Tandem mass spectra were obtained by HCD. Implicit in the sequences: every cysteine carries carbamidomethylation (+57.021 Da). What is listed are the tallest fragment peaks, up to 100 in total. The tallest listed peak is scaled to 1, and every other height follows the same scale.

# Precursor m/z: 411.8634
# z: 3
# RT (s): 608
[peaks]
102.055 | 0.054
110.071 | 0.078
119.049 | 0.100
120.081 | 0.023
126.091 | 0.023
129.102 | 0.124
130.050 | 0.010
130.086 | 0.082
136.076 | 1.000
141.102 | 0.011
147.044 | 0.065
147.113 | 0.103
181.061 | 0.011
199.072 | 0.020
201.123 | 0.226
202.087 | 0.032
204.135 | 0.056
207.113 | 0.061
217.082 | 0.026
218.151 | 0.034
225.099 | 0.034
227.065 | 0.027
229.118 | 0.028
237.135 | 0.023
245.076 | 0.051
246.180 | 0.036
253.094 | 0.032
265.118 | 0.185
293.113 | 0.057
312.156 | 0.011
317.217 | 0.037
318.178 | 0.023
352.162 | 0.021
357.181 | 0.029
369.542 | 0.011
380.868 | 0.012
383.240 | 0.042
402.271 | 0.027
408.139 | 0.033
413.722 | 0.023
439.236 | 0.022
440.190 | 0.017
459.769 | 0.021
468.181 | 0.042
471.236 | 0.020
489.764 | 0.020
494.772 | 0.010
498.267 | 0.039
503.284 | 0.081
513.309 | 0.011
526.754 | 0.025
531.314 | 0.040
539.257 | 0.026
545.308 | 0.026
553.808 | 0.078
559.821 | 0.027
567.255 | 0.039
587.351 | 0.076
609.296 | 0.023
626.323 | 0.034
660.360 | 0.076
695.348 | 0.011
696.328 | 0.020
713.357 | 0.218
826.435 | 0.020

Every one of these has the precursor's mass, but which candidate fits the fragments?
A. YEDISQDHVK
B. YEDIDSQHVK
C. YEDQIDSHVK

The answer is YEDISQDHVK, option A. How many b and y ions match? 12 for A, 10 for B and 8 for C.

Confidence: very strong
What each peak is:
mz,ion
147.113,y1
246.180,y2
383.240,y3
498.267,y4
626.323,y5
713.357,y6
357.181,y6^2
826.435,y7
413.722,y7^2
471.236,y8^2
293.113,b2
408.139,b3
129.102,y1-18
130.086,y1-17
609.296,y5-17
695.348,y6-18
696.328,y6-17
526.754,y9-18^2
265.118,a2
201.123,internal-IS
217.082,internal-ED-28
225.099,internal-DH-28
227.065,internal-ED-18
229.118,internal-DI
237.135,internal-HV
245.076,internal-ED
253.094,internal-DH
352.162,internal-DHV
468.181,internal-SQDH
102.055,imm E
110.071,imm H
136.076,imm Y